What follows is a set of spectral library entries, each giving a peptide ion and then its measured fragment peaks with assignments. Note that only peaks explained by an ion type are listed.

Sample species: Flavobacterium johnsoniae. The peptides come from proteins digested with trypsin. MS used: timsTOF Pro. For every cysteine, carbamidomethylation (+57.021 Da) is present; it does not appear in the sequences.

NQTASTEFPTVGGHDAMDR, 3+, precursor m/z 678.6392
• (318.128, 147) int STE
• (502.225, 138) b5
• (529.741, 157) y10++
• (716.329, 180) y13++
• (744.304, 156) y6
• (801.324, 248) y7
• (845.889, 92) y16++
• (858.351, 160) y8
• (887.412, 341) y17-H2O++
• (957.428, 94) y9
• (1137.499, 277) y11-H2O
• (1155.507, 779) y11
• (1302.580, 425) y12
• (1413.605, 171) y13-H2O
• (1619.700, 568) y15
• (1791.798, 1000) y17
Conf.: very strong, 99%